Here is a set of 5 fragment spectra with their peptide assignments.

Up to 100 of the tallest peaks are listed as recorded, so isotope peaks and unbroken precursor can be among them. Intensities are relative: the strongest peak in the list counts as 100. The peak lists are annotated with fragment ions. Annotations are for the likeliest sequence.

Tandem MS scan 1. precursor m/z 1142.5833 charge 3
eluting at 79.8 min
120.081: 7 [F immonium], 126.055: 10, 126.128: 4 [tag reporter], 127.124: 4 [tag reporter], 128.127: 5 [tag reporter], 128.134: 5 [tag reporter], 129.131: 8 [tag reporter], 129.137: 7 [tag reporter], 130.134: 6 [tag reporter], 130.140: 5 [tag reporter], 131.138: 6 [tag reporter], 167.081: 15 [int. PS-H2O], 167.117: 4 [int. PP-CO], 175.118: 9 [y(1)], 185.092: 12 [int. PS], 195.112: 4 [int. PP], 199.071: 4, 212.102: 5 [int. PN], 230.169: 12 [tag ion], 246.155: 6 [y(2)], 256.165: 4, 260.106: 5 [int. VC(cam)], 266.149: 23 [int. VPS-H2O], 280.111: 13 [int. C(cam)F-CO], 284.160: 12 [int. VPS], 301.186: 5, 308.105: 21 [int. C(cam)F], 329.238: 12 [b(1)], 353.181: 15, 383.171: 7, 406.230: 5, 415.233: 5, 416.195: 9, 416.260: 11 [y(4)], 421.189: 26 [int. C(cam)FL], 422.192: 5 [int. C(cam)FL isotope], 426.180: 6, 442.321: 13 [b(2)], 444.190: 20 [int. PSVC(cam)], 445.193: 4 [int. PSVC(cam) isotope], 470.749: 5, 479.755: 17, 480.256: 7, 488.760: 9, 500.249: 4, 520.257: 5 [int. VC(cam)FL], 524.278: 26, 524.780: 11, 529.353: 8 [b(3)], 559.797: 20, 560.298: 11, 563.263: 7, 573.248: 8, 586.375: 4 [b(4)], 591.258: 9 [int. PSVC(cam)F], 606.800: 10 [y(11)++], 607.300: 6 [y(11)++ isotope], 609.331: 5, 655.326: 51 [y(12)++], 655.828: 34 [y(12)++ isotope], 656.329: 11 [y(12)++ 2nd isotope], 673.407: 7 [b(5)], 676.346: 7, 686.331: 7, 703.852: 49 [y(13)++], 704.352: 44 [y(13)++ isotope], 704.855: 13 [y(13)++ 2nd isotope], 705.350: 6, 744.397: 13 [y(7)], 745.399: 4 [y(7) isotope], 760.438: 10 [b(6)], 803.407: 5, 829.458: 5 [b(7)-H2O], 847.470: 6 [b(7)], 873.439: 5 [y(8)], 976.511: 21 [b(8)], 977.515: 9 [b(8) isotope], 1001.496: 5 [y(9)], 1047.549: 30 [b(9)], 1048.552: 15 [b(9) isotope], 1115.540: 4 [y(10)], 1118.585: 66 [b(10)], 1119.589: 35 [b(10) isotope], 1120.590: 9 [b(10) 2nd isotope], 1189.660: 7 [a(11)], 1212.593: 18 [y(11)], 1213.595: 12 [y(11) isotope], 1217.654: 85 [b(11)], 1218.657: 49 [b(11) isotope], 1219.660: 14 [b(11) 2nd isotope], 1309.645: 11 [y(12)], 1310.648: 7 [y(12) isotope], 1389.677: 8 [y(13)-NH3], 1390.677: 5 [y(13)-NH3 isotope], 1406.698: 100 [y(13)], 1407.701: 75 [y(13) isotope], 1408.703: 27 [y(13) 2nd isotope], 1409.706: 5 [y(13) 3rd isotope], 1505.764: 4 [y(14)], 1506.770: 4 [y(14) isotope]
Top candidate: (tmt)-VLSGSSSEAAVPSVC(cam)FLVPPPNQEAQEAVAR
ID confidence: confident, 99%
Other contenders: none found
Bonds covered: 22 of 30 | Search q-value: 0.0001 | Protein's organism: Mus musculus

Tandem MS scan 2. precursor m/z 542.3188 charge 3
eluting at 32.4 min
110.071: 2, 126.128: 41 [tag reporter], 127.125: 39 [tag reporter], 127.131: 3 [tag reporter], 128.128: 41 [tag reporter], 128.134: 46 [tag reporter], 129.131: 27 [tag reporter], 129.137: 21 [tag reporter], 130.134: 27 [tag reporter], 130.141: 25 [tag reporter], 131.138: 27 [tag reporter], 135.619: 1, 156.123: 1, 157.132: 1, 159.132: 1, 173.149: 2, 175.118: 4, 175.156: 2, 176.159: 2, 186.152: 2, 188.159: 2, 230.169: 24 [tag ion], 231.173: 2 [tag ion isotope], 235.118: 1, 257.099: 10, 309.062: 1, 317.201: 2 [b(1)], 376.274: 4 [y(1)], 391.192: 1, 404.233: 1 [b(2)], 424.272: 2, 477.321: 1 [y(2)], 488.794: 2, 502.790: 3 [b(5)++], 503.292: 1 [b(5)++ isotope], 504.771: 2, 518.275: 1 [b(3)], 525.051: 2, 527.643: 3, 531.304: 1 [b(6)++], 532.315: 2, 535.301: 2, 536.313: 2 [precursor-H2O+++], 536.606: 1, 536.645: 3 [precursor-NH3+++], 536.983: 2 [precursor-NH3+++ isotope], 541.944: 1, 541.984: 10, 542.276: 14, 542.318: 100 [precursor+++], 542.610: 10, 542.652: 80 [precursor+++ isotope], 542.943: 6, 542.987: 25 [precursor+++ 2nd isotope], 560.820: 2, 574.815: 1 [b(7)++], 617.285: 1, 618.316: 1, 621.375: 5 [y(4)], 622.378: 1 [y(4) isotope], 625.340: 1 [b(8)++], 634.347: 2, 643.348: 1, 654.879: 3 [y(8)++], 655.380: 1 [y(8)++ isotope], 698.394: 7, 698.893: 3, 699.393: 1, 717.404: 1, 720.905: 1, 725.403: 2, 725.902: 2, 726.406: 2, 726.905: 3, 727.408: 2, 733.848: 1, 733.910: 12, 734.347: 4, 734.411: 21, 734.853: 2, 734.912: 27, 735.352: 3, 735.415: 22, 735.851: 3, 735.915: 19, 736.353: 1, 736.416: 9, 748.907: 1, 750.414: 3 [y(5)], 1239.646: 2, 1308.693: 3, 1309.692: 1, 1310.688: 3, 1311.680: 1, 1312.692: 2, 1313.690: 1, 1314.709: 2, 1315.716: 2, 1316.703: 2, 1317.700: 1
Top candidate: (tmt)-SSNK(tmt)EGSTK(tmt)
ID confidence: confident, 99%
Other contenders: none found
Bonds covered: 8 of 8 | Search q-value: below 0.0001 | Protein's organism: Mus musculus

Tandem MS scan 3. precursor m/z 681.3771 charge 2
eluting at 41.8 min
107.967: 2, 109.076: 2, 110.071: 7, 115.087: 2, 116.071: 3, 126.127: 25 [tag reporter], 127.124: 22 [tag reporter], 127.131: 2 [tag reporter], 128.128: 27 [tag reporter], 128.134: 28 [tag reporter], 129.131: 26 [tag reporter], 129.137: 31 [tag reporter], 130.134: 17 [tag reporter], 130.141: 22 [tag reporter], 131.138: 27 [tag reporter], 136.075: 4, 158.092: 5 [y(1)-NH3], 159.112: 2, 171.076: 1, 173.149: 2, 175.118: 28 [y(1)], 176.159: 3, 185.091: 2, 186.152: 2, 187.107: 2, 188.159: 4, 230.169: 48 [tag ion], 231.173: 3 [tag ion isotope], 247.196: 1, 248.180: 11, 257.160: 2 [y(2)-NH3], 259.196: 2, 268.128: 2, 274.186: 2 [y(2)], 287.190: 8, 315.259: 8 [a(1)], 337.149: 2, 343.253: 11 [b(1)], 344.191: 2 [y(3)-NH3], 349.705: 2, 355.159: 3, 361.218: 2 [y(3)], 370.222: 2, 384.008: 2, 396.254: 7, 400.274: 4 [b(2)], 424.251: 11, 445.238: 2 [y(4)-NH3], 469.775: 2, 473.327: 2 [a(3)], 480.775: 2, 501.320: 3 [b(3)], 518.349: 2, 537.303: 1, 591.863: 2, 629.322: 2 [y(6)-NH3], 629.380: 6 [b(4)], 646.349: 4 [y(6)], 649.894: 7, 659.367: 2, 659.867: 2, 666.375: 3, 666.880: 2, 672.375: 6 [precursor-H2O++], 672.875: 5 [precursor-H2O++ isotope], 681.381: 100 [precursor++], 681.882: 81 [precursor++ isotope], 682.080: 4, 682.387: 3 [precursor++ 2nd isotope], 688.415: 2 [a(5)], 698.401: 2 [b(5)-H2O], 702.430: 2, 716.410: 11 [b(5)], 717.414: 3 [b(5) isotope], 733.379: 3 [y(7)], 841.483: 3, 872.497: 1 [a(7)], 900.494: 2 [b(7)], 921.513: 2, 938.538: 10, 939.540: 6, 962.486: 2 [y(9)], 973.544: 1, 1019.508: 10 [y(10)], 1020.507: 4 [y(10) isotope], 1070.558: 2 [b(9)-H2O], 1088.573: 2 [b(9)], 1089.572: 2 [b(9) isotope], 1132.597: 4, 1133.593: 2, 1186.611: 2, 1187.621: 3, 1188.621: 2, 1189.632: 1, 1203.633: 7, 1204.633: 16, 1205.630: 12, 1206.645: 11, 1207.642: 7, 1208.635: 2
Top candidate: (tmt)-LGTQSPSTSVR
ID confidence: confident, 99%
Other contenders: none found
Bonds covered: 9 of 10 | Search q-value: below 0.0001 | Protein's organism: Mus musculus

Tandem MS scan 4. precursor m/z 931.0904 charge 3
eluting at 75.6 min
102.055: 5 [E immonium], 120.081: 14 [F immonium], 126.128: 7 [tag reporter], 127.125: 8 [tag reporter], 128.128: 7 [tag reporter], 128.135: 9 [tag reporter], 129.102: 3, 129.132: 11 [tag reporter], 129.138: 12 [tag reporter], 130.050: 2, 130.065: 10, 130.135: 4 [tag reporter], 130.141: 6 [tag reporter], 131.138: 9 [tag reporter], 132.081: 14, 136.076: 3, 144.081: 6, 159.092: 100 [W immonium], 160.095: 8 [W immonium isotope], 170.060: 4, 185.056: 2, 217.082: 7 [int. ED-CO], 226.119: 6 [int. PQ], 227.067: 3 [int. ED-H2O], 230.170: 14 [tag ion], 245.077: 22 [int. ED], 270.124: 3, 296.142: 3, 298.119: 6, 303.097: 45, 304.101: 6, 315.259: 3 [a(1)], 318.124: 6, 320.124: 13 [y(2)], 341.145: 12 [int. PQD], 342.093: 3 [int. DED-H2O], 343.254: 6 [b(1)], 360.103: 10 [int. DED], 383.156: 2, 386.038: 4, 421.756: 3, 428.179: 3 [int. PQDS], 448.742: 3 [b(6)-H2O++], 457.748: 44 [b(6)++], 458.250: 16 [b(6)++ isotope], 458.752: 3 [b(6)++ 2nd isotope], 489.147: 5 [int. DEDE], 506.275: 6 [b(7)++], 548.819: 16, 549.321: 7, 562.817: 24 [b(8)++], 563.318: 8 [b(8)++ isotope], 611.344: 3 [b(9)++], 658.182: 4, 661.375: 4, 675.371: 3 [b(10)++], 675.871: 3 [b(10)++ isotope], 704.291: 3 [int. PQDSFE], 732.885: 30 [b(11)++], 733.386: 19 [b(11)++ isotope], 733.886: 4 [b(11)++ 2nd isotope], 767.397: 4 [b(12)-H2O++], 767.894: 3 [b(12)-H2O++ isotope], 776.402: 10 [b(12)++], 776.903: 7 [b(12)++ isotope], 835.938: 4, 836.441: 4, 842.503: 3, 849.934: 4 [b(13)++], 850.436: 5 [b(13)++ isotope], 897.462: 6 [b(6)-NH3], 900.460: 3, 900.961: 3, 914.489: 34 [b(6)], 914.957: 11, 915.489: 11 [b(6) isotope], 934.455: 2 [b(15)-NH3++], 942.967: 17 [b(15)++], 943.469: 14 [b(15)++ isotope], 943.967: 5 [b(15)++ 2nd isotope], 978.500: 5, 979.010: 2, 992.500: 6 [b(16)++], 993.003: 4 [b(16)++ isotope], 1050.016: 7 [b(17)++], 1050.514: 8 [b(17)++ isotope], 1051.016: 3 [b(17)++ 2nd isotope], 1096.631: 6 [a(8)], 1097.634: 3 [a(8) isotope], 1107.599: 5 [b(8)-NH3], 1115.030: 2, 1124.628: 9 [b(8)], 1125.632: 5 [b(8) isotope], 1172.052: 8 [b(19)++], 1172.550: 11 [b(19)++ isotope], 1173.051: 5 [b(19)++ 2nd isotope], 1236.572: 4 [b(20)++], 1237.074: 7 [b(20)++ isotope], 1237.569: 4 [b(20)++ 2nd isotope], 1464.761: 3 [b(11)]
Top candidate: (tmt)-LGNREDPLPQDSFEGVDEDEWD
ID confidence: confident, 99%
Other contenders: none found
Bonds covered: 14 of 21 | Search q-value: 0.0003 | Protein's organism: Mus musculus

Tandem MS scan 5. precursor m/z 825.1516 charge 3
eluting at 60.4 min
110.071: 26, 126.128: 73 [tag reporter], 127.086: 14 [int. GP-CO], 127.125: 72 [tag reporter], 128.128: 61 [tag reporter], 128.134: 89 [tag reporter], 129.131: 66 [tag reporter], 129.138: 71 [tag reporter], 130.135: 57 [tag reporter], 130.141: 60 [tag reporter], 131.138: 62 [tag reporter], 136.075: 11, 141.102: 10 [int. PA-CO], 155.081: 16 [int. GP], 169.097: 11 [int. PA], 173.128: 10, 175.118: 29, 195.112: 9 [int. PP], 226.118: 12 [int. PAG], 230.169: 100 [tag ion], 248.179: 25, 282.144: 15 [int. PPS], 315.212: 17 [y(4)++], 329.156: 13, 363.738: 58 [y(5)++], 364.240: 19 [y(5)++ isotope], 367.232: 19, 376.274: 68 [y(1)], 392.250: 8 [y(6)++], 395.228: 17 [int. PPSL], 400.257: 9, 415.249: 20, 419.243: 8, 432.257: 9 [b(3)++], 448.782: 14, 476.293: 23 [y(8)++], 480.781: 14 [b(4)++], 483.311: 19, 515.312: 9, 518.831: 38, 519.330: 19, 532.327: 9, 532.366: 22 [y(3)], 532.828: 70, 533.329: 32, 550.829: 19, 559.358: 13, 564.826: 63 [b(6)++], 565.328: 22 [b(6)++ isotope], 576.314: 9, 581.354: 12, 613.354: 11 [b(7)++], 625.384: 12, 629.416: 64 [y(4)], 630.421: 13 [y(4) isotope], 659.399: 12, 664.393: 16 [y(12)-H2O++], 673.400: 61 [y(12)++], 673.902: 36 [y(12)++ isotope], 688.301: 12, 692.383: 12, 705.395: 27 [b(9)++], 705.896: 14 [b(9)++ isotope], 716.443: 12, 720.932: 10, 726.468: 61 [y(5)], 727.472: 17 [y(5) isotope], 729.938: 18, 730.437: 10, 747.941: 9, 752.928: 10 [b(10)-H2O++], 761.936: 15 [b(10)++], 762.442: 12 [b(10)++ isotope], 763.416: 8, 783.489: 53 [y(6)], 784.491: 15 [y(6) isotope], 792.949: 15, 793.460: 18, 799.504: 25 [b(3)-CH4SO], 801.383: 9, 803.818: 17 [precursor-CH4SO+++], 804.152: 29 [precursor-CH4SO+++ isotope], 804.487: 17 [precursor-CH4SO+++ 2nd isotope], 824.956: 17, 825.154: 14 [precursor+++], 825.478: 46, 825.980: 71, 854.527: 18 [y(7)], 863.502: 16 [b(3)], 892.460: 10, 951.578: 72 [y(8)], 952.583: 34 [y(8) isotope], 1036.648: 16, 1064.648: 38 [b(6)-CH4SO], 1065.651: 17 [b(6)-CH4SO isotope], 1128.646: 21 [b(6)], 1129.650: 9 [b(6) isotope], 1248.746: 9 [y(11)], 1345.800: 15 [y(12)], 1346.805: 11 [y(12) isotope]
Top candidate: (tmt)-M(ox)EK(tmt)PPAPPSLPAGPPGVK(tmt)
ID confidence: confident, 99%
Other contenders: none found
Bonds covered: 12 of 17 | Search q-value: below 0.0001 | Protein's organism: Mus musculus

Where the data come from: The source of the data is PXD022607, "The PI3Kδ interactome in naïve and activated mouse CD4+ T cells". Sample origin: Mus musculus. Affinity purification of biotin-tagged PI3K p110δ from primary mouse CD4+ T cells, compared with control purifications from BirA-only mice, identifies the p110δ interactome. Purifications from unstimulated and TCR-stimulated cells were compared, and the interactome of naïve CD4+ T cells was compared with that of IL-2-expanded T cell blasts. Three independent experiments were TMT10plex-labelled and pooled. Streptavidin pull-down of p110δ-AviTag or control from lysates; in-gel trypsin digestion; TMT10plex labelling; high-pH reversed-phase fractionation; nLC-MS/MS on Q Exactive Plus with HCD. Enzymatic digestion was performed using trypsin. Fragmentation was carried out by HCD, with Q Exactive Plus as the instrument.